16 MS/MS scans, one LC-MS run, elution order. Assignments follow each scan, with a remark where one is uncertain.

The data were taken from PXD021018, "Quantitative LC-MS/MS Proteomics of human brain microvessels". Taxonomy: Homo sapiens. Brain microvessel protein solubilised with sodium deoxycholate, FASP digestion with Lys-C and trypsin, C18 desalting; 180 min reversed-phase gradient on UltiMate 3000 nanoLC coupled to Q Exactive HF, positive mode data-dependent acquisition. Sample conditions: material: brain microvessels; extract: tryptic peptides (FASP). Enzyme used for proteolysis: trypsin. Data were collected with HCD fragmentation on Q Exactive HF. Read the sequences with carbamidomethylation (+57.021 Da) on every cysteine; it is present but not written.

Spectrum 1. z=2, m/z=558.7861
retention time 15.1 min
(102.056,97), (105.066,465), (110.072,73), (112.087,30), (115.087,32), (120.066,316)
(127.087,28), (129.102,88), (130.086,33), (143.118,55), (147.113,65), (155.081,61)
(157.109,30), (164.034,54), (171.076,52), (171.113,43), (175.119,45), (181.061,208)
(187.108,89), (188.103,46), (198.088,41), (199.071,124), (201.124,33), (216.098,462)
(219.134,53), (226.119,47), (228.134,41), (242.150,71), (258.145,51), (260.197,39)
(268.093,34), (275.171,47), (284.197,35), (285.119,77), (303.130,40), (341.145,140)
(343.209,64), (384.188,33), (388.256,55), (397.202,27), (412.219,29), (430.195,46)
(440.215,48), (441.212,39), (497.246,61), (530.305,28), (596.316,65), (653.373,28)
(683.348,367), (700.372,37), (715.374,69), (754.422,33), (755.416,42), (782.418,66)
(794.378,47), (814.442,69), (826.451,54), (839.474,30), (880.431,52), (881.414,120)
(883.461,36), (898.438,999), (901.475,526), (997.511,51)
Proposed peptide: SQSVRPGADVT
Certainty: 0.99
Other possibilities: none
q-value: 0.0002
Protein's organism: Homo sapiens
Neutral mass: 1115.558 Da
Fragment annotation: 102.056 is y1-H2O, 112.087 is immonium R-NH3, 120.066 is y1, 127.087 is internal PG-CO, 155.081 is internal PG, 187.108 is internal SV, 188.103 is a2, 198.088 is b2-H2O, 199.071 is b2-NH3, 201.124 is y2-H2O, 216.098 is b2, 219.134 is y2, 226.119 is internal PGA, 285.119 is b3-H2O, 303.130 is b3, 341.145 is internal PGAD, 343.209 is internal SVR, 384.188 is b4-H2O, 440.215 is internal PGADV, 441.212 is b9-NH3^2, 715.374 is y7, 814.442 is y8, 880.431 is b9-H2O, 881.414 is b9-NH3, 883.461 is y9-H2O, 898.438 is b9, 901.475 is y9, 997.511 is b10

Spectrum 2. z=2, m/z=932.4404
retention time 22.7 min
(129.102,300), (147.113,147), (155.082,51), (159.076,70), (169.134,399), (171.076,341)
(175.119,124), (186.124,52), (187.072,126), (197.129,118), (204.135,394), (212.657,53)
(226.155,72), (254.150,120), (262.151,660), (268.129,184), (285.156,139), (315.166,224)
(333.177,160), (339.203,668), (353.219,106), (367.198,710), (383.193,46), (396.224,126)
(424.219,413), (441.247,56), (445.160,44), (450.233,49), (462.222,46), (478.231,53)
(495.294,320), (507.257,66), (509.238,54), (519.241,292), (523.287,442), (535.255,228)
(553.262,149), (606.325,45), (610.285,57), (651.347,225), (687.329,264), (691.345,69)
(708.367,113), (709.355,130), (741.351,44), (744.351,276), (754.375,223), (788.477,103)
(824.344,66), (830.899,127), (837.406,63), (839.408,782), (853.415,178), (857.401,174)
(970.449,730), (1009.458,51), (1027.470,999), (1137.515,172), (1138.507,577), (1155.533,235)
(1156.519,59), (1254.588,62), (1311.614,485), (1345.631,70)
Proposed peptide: GEP[Oxidation]GPVGVQGP[Oxidation]P[Oxidation]GPAGEEGK
Certainty: 0.75
Other possibilities: none
Neutral mass: 1862.866 Da
Fragment annotation: 129.102 is y1-H2O, 147.113 is y1, 155.082 is internal GP, 159.076 is a2, 169.134 is internal PV-CO, 171.076 is internal P[Oxidation]G, 186.124 is y2-H2O, 187.072 is b2, 197.129 is internal PV, 204.135 is y2, 254.150 is internal GPV, 268.129 is internal P[Oxidation]GP, 285.156 is internal GVQ, 315.166 is y3-H2O, 333.177 is y3, 353.219 is internal PVGV, 367.198 is internal P[Oxidation]GPV, 424.219 is internal P[Oxidation]GPVG, 462.222 is y4, 509.238 is internal P[Oxidation]P[Oxidation]GPAG, 519.241 is y5, 523.287 is internal P[Oxidation]GPVGV, 535.255 is b6-H2O, 553.262 is b6, 610.285 is b7, 687.329 is y7, 691.345 is b8-H2O, 709.355 is b8, 744.351 is y8, 754.375 is y16^2, 830.899 is y18-NH3^2, 837.406 is b9, 839.408 is y18^2, 857.401 is y9, 970.449 is y10, 1009.458 is y11-H2O, 1027.470 is y11, 1137.515 is y12-H2O, 1138.507 is y12-NH3, 1155.533 is y12, 1254.588 is y13, 1311.614 is y14, 1345.631 is b15

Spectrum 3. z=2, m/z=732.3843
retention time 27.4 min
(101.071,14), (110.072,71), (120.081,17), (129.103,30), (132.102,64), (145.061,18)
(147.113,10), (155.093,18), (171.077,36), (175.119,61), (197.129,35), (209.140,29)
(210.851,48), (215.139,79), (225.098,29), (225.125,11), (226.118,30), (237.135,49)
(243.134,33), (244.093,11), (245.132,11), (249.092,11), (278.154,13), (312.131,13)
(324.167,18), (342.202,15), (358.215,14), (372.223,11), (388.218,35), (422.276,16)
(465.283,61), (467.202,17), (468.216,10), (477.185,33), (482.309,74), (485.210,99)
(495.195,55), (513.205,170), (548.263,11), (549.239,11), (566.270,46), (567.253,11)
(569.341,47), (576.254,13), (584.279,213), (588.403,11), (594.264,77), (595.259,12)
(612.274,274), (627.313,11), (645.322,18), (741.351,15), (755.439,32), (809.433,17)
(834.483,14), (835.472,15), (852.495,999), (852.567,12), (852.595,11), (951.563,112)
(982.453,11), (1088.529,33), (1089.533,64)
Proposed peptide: GSGSSHVPSVSPPIR
Certainty: 0.99
Other possibilities: none
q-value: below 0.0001
Protein's organism: Homo sapiens
Neutral mass: 1462.754 Da
Fragment annotation: 110.072 is immonium H, 145.061 is b2, 175.119 is y1, 197.129 is internal VP, 209.140 is internal HV-CO, 225.098 is internal SH, 237.135 is internal HV, 312.131 is internal SSH, 324.167 is internal SHV, 465.283 is y4-NH3, 482.309 is y4, 485.210 is a6, 495.195 is b6-H2O, 513.205 is b6, 569.341 is y5, 584.279 is a7, 594.264 is b7-H2O, 612.274 is b7, 645.322 is b14^2, 755.439 is y7, 834.483 is y8-H2O, 835.472 is y8-NH3, 852.495 is y8, 951.563 is y9, 982.453 is b11

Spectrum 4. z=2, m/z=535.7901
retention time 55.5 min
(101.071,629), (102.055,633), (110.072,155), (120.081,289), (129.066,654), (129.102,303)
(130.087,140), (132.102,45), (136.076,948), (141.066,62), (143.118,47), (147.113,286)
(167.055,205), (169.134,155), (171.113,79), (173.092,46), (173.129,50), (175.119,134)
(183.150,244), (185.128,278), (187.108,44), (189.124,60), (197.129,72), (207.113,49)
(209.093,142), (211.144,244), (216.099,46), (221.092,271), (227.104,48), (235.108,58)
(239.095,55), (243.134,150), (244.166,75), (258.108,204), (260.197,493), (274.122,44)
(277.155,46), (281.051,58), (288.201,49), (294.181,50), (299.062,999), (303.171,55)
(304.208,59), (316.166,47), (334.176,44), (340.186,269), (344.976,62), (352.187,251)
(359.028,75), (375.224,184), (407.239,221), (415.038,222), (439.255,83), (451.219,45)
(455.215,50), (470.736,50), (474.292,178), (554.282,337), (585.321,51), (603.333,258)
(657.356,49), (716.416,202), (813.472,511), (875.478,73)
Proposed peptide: GAEPLEVDLK
Certainty: 0.99
Other possibilities: none
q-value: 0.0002
Protein's organism: Homo sapiens
Neutral mass: 1069.566 Da
Fragment annotation: 101.071 is a2, 102.055 is immonium E, 129.066 is b2, 129.102 is y1-H2O, 130.087 is y1-NH3, 147.113 is y1, 258.108 is b3, 260.197 is y2, 340.186 is internal EPL, 375.224 is y3, 407.239 is y7^2, 439.255 is internal PLEV, 474.292 is y4, 554.282 is internal PLEVD, 585.321 is y5-H2O, 603.333 is y5, 716.416 is y6, 813.472 is y7

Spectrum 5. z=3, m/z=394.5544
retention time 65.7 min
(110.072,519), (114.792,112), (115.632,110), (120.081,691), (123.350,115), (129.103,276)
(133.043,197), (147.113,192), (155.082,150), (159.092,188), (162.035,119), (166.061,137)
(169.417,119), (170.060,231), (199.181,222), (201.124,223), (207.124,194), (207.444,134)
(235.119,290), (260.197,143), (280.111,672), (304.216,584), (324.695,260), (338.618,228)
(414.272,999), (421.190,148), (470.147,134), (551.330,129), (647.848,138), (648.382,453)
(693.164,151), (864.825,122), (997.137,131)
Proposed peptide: CFLLPHPGLK
Certainty: 0.99
Other possibilities: none
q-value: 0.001
Neutral mass: 1180.641 Da
Fragment annotation: 110.072 is immonium H, 120.081 is immonium F, 129.103 is y1-H2O, 133.043 is a1, 147.113 is y1, 155.082 is internal PG, 207.124 is internal PH-CO, 235.119 is internal PH, 260.197 is y2, 280.111 is a2, 324.695 is y6^2, 414.272 is y4, 421.190 is b3, 551.330 is y5, 648.382 is y6

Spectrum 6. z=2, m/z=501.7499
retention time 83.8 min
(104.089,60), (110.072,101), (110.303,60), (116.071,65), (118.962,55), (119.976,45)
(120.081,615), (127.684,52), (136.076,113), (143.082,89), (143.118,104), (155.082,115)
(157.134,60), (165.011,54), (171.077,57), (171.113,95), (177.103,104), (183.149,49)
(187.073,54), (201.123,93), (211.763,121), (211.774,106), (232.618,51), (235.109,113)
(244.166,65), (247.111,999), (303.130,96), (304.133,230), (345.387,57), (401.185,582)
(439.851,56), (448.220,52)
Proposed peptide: STGGISVPGPM
Certainty: 0.80
Other possibilities: none
Neutral mass: 1001.485 Da
Fragment annotation: 143.118 is internal GI-CO, 155.082 is internal PG, 171.077 is b2-H2O, 171.113 is internal GI, 201.123 is internal IS, 247.111 is y2, 303.130 is b4, 304.133 is y3, 401.185 is y4

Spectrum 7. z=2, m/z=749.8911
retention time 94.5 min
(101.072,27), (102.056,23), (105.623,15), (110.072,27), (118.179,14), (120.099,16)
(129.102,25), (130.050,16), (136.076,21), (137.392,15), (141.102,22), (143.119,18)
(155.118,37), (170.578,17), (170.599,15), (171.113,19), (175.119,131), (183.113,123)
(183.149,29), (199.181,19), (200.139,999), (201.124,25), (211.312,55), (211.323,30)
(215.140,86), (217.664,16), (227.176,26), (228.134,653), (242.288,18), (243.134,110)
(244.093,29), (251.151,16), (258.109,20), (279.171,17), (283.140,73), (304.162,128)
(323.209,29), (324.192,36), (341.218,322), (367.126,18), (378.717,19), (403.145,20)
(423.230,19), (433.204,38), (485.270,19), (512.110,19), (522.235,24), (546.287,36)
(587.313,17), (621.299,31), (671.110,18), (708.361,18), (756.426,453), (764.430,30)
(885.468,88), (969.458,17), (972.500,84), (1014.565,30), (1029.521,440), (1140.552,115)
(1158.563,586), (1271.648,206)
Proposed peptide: NLIEGSEPILEER
Certainty: 0.99
Other possibilities: none
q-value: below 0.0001
Protein's organism: Homo sapiens
Neutral mass: 1497.768 Da
Fragment annotation: 102.056 is immonium E, 175.119 is y1, 199.181 is internal LI-CO, 200.139 is a2, 215.140 is internal IE-CO, 227.176 is internal LI, 228.134 is b2, 243.134 is internal IE, 304.162 is y2, 323.209 is b3-H2O, 324.192 is b3-NH3, 341.218 is b3, 378.717 is y6^2, 403.145 is internal EGSE, 433.204 is y3, 546.287 is y4, 756.426 is y6, 885.468 is y7, 972.500 is y8, 1029.521 is y9, 1140.552 is y10-H2O, 1158.563 is y10, 1271.648 is y11

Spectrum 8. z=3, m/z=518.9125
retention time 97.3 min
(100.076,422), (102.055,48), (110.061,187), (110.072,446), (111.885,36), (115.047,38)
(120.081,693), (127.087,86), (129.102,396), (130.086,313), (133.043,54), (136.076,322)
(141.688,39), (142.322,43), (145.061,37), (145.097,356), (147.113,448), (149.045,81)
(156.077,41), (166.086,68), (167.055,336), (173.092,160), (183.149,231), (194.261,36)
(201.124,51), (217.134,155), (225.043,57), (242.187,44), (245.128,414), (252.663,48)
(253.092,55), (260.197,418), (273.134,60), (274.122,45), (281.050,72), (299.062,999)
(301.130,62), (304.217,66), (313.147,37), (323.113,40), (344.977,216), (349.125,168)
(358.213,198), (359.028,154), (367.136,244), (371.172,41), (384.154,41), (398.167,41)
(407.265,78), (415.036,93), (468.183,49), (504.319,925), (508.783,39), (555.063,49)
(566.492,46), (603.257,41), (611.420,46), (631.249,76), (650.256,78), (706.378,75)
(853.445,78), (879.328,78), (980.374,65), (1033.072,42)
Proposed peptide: ATNDHYFSDPFLK
Certainty: 0.99
Other possibilities: none
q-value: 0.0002
Protein's organism: Homo sapiens
Neutral mass: 1553.716 Da
Fragment annotation: 110.072 is immonium H, 120.081 is immonium F, 129.102 is y1-H2O, 130.086 is y1-NH3, 136.076 is immonium Y, 145.097 is a2, 147.113 is y1, 173.092 is b2, 217.134 is internal PF-CO, 242.187 is y2-H2O, 245.128 is internal PF, 252.663 is y4^2, 253.092 is internal DH, 260.197 is y2, 273.134 is internal HY-CO, 301.130 is internal HY, 358.213 is internal PFL, 367.136 is internal NDH, 384.154 is b4-H2O, 407.265 is y3, 468.183 is internal TNDH, 504.319 is y4, 706.378 is y6, 853.445 is y7

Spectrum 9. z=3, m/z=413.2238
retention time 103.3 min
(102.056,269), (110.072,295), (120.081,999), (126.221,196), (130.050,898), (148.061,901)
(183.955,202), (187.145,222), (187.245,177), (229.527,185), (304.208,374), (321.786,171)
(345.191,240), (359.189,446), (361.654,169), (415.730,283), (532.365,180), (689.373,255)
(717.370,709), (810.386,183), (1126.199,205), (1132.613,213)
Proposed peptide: TIHDLHLFIE
Certainty: 0.75
Other possibilities: none
Neutral mass: 1236.650 Da
Fragment annotation: 102.056 is immonium E, 110.072 is immonium H, 120.081 is immonium F, 130.050 is y1-H2O, 148.061 is y1, 187.145 is a2, 359.189 is b6^2, 415.730 is b7^2, 689.373 is a6, 717.370 is b6

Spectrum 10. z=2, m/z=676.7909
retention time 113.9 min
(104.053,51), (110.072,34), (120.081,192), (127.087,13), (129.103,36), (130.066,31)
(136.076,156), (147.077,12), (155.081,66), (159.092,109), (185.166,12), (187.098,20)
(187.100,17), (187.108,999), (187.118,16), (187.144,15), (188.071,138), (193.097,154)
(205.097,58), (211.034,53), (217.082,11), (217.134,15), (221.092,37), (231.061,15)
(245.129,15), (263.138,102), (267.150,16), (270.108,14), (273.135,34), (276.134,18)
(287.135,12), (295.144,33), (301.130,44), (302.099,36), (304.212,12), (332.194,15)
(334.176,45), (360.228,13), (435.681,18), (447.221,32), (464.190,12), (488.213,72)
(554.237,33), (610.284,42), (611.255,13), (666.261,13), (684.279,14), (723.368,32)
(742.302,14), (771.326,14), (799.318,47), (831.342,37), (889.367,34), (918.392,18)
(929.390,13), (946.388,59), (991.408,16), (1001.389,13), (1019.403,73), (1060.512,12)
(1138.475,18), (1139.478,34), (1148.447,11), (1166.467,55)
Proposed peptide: GYGPDGHFGMFPA
Certainty: 0.65
Other possibilities: none
Neutral mass: 1351.567 Da
Fragment annotation: 104.053 is immonium M, 110.072 is immonium H, 120.081 is immonium F, 127.087 is internal GP-CO, 136.076 is immonium Y, 155.081 is internal GP, 187.108 is y2, 193.097 is a2, 205.097 is internal FG, 217.134 is internal FP-CO, 221.092 is b2, 245.129 is internal FP, 270.108 is internal GPD, 334.176 is y3, 435.681 is b9-H2O^2, 554.237 is internal PDGHF, 611.255 is internal PDGHFG, 666.261 is b7-H2O, 684.279 is b7, 831.342 is b8, 991.408 is a10, 1001.389 is b10-H2O, 1019.403 is b10, 1138.475 is a11, 1166.467 is b11

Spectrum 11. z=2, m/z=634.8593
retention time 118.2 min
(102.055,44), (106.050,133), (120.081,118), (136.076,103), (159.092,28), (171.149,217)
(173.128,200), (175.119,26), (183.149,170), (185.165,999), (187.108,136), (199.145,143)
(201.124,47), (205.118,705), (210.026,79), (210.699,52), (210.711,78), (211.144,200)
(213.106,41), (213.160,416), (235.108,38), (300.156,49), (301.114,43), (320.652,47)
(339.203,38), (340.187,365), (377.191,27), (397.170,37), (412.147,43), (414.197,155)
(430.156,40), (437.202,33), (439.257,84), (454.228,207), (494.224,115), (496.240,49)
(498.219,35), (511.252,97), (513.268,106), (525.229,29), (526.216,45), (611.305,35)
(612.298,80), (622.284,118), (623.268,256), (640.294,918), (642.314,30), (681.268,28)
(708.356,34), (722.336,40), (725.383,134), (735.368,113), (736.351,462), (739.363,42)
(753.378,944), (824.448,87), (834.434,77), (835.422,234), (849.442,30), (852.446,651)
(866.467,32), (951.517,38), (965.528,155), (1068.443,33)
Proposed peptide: IVPLENGEIVVS
Certainty: 0.80
Other possibilities: none
Neutral mass: 1267.704 Da
Fragment annotation: 102.055 is immonium E, 106.050 is y1, 185.165 is a2, 187.108 is y2-H2O, 205.118 is y2, 213.160 is b2, 300.156 is internal GEI, 301.114 is internal ENG, 340.187 is internal PLE, 414.197 is internal LENG, 430.156 is internal ENGE, 439.257 is internal VPLE, 454.228 is internal PLEN, 511.252 is internal PLENG, 640.294 is internal PLENGE, 824.448 is a8, 834.434 is b8-H2O, 835.422 is b8-NH3, 852.446 is b8, 965.528 is b9

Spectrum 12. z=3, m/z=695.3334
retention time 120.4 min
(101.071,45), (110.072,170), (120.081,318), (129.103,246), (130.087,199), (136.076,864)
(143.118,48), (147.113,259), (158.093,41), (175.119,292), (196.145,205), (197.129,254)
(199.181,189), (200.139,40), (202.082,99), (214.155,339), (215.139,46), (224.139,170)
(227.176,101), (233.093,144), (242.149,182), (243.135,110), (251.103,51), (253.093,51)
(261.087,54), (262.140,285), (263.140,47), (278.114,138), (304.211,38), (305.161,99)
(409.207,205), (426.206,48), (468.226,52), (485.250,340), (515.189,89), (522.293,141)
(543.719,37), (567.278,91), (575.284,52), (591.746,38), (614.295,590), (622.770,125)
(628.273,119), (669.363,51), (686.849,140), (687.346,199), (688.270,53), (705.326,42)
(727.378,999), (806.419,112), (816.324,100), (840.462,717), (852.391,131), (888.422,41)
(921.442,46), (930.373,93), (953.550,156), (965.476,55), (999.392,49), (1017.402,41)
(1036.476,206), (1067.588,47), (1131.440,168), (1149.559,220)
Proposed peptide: YNSAHDQNSNLLIEYFR
Certainty: 0.99
Other possibilities: none
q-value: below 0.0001
Protein's organism: Homo sapiens
Neutral mass: 2082.978 Da
Fragment annotation: 101.071 is immonium Q, 110.072 is immonium H, 120.081 is immonium F, 136.076 is immonium Y, 158.093 is y1-NH3, 175.119 is y1, 199.181 is internal LL-CO, 202.082 is internal NS, 215.139 is internal IE-CO, 227.176 is internal LL, 243.135 is internal IE, 253.093 is internal HD, 261.087 is b2-NH3, 278.114 is b2, 305.161 is y2-NH3, 468.226 is y3-NH3, 485.250 is y3, 614.295 is y4, 622.770 is b11^2, 688.270 is b6, 727.378 is y5, 816.324 is b7, 840.462 is y6, 930.373 is b8, 953.550 is y7, 999.392 is b9-H2O, 1017.402 is b9, 1067.588 is y8, 1131.440 is b10

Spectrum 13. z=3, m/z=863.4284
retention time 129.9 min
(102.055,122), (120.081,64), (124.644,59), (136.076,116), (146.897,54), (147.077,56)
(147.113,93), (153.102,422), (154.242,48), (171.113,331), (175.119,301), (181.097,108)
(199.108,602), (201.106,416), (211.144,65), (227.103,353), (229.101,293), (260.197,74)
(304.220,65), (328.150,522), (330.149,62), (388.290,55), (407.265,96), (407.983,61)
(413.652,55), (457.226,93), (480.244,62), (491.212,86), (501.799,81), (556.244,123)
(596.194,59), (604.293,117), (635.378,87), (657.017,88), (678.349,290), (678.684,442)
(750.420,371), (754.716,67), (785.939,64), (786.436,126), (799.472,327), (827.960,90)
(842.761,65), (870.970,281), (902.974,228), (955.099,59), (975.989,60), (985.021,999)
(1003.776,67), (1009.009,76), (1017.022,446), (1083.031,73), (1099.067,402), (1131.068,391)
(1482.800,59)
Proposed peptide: TPEPMPMSM[Oxidation]APITGENIRPFISR
Certainty: 0.85
Other possibilities: none
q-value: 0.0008
Protein's organism: Homo sapiens
Neutral mass: 2587.263 Da
Fragment annotation: 102.055 is immonium E, 120.081 is immonium F, 171.113 is a2, 175.119 is y1, 181.097 is b2-H2O, 199.108 is b2, 328.150 is b3, 501.799 is y8^2, 556.244 is b5, 750.420 is y13^2, 785.939 is y14^2, 870.970 is y16-CH4SO^2, 902.974 is y16^2, 985.021 is y18-CH4SO^2, 1017.022 is y18^2, 1099.067 is y20-CH4SO^2, 1131.068 is y20^2, 1482.800 is y13-NH3

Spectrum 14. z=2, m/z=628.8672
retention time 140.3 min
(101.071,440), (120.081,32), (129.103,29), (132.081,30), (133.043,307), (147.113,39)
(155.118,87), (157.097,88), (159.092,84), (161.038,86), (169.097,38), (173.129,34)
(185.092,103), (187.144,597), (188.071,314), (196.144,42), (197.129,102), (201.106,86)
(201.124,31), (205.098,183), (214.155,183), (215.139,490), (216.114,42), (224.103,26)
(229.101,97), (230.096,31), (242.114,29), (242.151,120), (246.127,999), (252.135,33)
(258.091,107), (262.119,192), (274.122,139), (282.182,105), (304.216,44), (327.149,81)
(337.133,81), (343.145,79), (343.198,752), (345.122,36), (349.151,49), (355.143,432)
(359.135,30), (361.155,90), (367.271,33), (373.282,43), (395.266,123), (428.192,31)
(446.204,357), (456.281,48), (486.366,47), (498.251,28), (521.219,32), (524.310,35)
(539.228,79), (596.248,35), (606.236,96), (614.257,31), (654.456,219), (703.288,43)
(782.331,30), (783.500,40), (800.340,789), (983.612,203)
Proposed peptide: CISLEPALLLK
Certainty: 0.85
Other possibilities: none
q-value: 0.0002
Protein's organism: Homo sapiens
Neutral mass: 1255.720 Da
Fragment annotation: 129.103 is y1-H2O, 133.043 is a1, 147.113 is y1, 246.127 is a2, 274.122 is b2, 282.182 is internal PAL, 343.145 is b3-H2O, 361.155 is b3, 373.282 is y3, 395.266 is internal PALL, 486.366 is y4, 654.456 is y6, 783.500 is y7, 983.612 is y9

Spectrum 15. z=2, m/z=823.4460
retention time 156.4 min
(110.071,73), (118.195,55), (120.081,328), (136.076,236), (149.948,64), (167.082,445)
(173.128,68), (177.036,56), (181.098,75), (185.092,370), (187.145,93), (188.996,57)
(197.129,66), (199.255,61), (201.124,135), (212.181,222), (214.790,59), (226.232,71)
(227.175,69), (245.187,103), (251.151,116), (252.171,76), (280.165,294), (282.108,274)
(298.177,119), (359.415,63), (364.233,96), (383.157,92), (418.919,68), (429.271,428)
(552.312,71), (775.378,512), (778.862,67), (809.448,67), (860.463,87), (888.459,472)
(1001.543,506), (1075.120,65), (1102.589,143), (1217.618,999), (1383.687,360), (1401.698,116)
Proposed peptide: RTSIGMELITDPSIL
Certainty: 0.90
Other possibilities: none
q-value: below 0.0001
Protein's organism: Homo sapiens
Neutral mass: 1644.877 Da
Fragment annotation: 167.082 is internal PS-H2O, 173.128 is internal SI-CO, 185.092 is internal PS, 201.124 is internal SI, 227.175 is y2-H2O, 245.187 is y2, 280.165 is internal PSI-H2O, 298.177 is internal PSI, 429.271 is y4, 775.378 is b7, 860.463 is a8, 888.459 is b8, 1001.543 is b9, 1102.589 is b10, 1217.618 is b11, 1383.687 is b13-H2O, 1401.698 is b13

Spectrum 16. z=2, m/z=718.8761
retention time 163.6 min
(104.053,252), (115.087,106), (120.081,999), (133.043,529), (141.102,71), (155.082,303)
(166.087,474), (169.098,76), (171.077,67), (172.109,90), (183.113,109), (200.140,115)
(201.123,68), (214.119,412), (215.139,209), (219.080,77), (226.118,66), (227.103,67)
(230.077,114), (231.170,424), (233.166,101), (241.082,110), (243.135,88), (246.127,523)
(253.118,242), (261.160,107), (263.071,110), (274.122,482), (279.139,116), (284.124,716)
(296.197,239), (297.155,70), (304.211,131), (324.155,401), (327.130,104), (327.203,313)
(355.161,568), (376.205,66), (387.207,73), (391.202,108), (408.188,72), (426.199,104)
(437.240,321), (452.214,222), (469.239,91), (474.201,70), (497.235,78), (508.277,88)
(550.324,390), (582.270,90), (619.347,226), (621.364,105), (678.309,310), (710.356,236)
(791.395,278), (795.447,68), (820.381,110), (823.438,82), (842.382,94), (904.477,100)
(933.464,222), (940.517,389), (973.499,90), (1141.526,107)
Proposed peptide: AAPGEAPPELLCLV
Certainty: 0.90
Other possibilities: none
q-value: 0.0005
Protein's organism: Homo sapiens
Neutral mass: 1435.738 Da
Fragment annotation: 115.087 is a2, 133.043 is immonium C(cam), 231.170 is y2, 297.155 is b4, 391.202 is y3, 408.188 is b5-H2O, 426.199 is b5, 469.239 is a6, 497.235 is b6, 710.356 is precursor-NH3^2, 820.381 is b9, 933.464 is b10, 940.517 is y8